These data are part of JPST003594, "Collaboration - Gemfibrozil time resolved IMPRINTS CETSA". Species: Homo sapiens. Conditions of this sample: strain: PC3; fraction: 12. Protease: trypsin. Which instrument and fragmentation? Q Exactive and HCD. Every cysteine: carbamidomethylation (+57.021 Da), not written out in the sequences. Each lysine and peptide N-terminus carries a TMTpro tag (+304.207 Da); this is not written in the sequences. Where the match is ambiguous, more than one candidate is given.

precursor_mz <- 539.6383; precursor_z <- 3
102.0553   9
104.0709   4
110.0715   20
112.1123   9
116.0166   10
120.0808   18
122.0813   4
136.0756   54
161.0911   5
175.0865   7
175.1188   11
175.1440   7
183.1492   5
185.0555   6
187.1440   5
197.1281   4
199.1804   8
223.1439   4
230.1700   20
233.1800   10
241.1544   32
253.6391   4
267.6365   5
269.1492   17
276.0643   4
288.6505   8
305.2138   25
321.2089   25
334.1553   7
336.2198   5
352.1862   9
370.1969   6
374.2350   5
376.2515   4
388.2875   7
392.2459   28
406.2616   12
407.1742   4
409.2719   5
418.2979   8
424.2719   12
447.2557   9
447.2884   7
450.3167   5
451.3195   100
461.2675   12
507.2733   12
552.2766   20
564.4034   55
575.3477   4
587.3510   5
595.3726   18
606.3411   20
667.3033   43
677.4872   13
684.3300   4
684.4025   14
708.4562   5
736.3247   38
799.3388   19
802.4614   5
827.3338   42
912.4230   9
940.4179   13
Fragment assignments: y1 = 451.3195 | y2 = 564.4034 | b3 = 667.3033 | b4 = 827.3338 | b1 = 392.2459 | whole tag = 305.2138 | b2 = 552.2766 | a4 = 799.3388 | y3 = 677.4872 | b5 = 940.4179 | a5 = 912.4230
Candidates:
* SCN(+0.98)CLLLK, probability 0.99
Elemental formula: C57[13C]14H123N13[15N]4O20S2
Monoisotopic mass: 1615.8923 Da
Intensity explained: 40%
Bonds covered: 7 of 7
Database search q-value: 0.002
From protein: Alpha-enolase (ENO1, P06733)
Protein positions: 336-343
Taxon: Homo sapiens
Precursor neutral mass: 1615.893 Da
Order taken from the database: none